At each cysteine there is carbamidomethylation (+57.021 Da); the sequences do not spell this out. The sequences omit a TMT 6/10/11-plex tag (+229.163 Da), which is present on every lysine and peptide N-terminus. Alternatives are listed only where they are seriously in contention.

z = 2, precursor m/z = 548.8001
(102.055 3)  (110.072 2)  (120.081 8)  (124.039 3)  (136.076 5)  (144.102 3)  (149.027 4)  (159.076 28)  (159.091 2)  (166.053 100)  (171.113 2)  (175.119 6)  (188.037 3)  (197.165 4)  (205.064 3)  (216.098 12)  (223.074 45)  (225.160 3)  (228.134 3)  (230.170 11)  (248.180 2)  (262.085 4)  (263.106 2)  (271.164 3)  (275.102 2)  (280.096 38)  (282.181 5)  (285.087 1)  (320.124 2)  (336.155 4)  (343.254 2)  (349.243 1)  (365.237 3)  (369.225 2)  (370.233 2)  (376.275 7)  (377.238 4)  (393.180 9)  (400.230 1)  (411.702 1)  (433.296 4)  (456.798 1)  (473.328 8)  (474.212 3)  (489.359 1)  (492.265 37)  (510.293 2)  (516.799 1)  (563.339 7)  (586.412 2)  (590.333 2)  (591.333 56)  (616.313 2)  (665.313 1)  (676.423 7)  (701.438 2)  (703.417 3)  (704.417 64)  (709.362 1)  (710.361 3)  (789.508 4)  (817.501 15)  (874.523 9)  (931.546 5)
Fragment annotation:
  166.053 y_1
  223.074 y_2
  280.096 y_3
  393.180 y_4
  377.238 b_1
  492.265 b_2
  591.333 b_3
  704.417 b_4
  817.501 b_5
  874.523 b_6
  931.546 b_7
  102.055 y_1-CH4SO
  159.076 y_2-CH4SO
  205.064 y_2-H2O
  216.098 y_3-CH4SO
  262.085 y_3-H2O
  349.243 a_1
  563.339 a_3
  676.423 a_4
  789.508 a_5
  516.799 prec-CH4SO^2
  171.113 int IG
  228.134 int IGG
  120.081 imm F
  230.170 intact tag
Suggested sequence: FDVIIGGM(ox)
How sure: confident
Not ruled out: n/a
PTMs: oxidation on M8 | Molecular formula: C47[13C]4H82N9[15N]O14S | Monoisotopic mass: 1095.5837 Da | Mass error: +1.8 ppm | Explained intensity: 81% | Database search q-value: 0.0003 | From protein: Amino acid ABC transporter substrate-binding protein (DQK91_17565, A0A6P1ZCS0) | Location: 105-112

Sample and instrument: The sample originates from Oceanidesulfovibrio marinus. The sample: run type: fraction series; strain: CS1; material: cells. Digested with trypsin. Fragmentation by HCD; spectra measured on Q Exactive Plus.